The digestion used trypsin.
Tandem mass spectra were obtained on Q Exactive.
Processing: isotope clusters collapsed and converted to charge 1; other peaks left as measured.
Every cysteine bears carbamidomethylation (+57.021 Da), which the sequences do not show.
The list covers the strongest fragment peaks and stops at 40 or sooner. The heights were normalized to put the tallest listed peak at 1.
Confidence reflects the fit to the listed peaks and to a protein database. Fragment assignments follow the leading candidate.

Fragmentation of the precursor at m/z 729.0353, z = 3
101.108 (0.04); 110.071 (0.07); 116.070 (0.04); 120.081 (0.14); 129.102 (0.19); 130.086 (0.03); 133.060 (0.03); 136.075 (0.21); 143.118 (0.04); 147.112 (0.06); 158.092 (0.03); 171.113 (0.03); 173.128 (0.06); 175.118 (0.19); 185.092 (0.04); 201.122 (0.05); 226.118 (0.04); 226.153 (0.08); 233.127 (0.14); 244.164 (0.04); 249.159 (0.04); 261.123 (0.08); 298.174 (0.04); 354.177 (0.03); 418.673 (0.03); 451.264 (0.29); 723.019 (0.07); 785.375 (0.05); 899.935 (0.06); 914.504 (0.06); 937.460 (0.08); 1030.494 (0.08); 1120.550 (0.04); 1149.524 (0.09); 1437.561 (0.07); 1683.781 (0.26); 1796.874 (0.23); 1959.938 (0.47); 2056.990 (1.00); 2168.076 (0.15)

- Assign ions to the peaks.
  - y16, 2056.990
- y15, 1959.938
- y3, 451.264
- y13, 1683.781
- y14, 1796.874
- imm(Y), 136.075
- y1, 175.118
- int. PY-CO, 233.127
- b2, 226.153
- int. PY, 261.123
- y7, 937.460
- y12²⁺, 785.375
- a1, 101.108
- y1-NH3, 158.092

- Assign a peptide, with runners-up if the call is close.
  1. KPYLNYTRPDEEIDYLR (0.99)

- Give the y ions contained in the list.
  y1, y3, y7, y12, y13, y14, y15 and y16.

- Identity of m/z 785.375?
  The ion at m/z 785.375 is y12²⁺, corresponding to the last 12 residues (YTRPDEEIDYLR), charge 2+.

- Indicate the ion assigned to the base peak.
  Ion: y16. m/z: 2056.990. Corresponds to the last 16 residues (PYLNYTRPDEEIDYLR), charge 1+.

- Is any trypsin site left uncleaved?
  Missed cleavages: none.